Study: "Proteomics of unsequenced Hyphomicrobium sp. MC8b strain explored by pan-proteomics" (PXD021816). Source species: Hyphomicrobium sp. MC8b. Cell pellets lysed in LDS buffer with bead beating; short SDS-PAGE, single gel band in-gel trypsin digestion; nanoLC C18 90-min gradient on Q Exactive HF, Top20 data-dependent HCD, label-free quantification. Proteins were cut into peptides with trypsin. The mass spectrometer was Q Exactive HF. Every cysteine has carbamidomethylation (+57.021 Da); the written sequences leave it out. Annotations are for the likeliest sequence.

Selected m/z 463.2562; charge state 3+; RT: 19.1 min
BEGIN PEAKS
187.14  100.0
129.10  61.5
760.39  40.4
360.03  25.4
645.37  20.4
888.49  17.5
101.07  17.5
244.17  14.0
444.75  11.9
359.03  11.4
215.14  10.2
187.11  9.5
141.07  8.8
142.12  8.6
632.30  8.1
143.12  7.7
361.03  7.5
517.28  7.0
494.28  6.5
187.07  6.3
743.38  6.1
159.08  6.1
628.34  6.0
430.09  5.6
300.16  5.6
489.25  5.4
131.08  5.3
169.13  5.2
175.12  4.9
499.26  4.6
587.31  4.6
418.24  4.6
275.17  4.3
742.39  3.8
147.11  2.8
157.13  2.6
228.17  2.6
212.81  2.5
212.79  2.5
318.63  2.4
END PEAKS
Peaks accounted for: 101.07 Imm-Q; 129.10 y1-H2O+; 147.11 y1+; 159.08 internal AD-CO; 187.07 internal AD; 187.14 a2+; 215.14 b2+; 228.17 internal VK; 300.16 internal LAD; 418.24 y3+; 444.75 y7++; 494.28 y8++; 499.26 internal DQVR; 587.31 y10++; 628.34 y5-NH3+; 645.37 y5+; 742.39 y6-H2O+; 760.39 y6+; 888.49 y7+
Leading candidate: TLADVKDQVRDK
How sure: confident, 99%
Alternative assignments: none
Molecular formula: C58H102N18O21; Calculated monoisotopic mass: 1386.7467 Da; Precursor mass error: +0.1 ppm; Share of listed intensity explained: 68%; Bond coverage: 7 of 11; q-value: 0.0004; Observed mass: 1386.747 Da